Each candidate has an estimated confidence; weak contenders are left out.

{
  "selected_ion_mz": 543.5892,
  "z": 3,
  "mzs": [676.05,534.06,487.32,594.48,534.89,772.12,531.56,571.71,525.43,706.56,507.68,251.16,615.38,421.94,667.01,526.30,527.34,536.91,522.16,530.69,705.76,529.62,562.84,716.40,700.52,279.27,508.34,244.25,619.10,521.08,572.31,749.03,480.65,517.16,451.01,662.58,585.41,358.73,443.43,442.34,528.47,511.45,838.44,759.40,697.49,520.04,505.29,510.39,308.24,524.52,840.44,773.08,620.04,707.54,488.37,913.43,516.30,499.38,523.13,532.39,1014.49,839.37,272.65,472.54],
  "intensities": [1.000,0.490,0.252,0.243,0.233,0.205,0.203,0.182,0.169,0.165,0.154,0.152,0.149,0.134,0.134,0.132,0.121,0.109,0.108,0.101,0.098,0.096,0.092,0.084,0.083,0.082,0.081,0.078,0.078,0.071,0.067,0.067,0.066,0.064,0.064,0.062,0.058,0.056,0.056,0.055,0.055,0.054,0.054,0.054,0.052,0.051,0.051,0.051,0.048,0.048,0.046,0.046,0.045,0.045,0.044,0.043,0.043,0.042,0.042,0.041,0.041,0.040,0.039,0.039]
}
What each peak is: 251.16 a2, 279.27 b2, 358.73 y7²⁺, 442.34 b3, 472.54 y9²⁺, 487.32 y4, 488.37 y4 M+1, 507.68 b8²⁺, 534.06 b9-H2O²⁺, 562.84 b10-H2O²⁺, 571.71 b10²⁺, 594.48 y11²⁺, 615.38 y6, 667.01 y12-H2O²⁺, 676.05 y12²⁺, 716.40 y7, 913.43 b7, 1014.49 b8
Leading candidate: DYYEDKVTAGPQSR (confident)
Modifications: none
Formula: C70H105N19O26
Theoretical neutral mass: 1627.7478 Da
Cleavages seen: 6 of 13
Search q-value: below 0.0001
Precursor neutral mass: 1627.746 Da

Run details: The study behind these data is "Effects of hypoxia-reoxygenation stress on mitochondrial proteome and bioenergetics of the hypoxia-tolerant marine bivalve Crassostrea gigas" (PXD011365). The sample comes from Magallana gigas. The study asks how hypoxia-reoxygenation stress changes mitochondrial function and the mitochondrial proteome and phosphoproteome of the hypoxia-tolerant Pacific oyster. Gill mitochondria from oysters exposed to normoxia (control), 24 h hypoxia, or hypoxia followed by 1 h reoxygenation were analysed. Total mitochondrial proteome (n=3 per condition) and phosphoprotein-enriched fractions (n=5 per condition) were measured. Sample conditions: material: gill mitochondria; extract: phosphoprotein-enriched mitochondrial proteins. Enzymatic digestion was performed using trypsin. MS2 resolution: low (0.5 m/z tolerance).